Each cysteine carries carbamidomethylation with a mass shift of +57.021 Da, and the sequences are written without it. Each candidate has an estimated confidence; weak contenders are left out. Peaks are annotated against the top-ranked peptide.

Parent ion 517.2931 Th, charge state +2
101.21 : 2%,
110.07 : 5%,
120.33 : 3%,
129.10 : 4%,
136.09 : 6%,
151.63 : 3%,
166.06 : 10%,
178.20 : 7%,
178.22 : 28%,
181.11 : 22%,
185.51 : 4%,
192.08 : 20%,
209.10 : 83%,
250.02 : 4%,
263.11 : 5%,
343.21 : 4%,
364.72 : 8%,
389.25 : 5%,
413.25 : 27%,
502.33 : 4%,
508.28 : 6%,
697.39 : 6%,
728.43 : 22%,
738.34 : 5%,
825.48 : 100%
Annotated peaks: y2 389.25 | y5 728.43 | y5^2 364.72 | y6 825.48 | y6^2 413.25 | b2 209.10 | y1-18 129.10 | a2 181.11 | prec-18^2 508.28 | imm H 110.07
Proposed peptide: AHPPELK(+114.04)K
ID confidence: probable, 90%
Also possible: AHPPELKK(+114.04), outside chance, 5%
Too few site-determining ions to place the modification firmly.
Molecular formula: C46H76N14O13 | Monoisotopic mass: 1032.5716 Da | Error: +0.0 ppm | Explained intensity: 72% | Backbone bonds with an ion: 3 of 7 | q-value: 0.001 | Order taken from the database: A1-H2, P4-L6, K7-K8

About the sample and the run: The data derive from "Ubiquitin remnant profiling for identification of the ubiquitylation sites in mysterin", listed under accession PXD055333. Species sampled: Homo sapiens. Experimental condition: strain: HEK293T; material: cells; genotype: mysterin RZ finger mutant (H4509A) overexpression; extract: K-ε-GG ubiquitin remnant peptide enrichment. Proteins were cut into peptides with trypsin. MS instrument: Orbitrap Fusion Lumos | fragmentation: HCD.